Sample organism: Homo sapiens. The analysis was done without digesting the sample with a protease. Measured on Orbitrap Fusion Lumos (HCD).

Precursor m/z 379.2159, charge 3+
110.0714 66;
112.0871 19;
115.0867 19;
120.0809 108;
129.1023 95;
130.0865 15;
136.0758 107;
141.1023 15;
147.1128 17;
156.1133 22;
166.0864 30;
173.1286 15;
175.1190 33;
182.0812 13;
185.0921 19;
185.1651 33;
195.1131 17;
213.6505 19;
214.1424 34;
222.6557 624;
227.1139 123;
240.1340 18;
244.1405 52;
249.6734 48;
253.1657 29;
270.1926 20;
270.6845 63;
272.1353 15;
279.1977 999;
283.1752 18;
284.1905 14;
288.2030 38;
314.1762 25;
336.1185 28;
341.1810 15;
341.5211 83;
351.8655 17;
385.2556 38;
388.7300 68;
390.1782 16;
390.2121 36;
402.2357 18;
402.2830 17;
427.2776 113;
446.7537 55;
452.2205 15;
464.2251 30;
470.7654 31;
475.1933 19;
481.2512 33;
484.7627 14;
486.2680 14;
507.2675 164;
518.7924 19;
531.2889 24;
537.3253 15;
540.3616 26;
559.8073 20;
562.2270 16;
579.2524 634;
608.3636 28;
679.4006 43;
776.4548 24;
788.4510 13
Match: SRYGDIRRL
Probability correct: 0.99
Could also be: none
Chemical formula: C48H82N18O14 | Calculated monoisotopic mass: 1134.6258 Da | Error: +0.1 ppm | Intensity explained: 67% | Protein match: U11/U12 small nuclear ribonucleoprotein 35 kDa protein (SNRNP35, Q16560) | Location: 72-80 | Measured neutral mass: 1134.626 Da | Order taken from the database: S1-R2, Y3-G4, R8-L9
Identified fragments: immonium R-NH3 = 112.0871 | immonium Y = 136.0758 | y3-NH3^2 = 214.1424 | y3^2 = 222.6557 | b2-NH3 = 227.1139 | b2 = 244.1405 | y2-H2O = 270.1926 | y4-NH3^2 = 270.6845 | y4^2 = 279.1977 | y2 = 288.2030 | int YGD = 336.1185 | b3-NH3 = 390.1782 | y3-NH3 = 427.2776 | y7^2 = 446.7537 | b4 = 464.2251 | y4-NH3 = 540.3616 | b5-NH3 = 562.2270 | b5 = 579.2524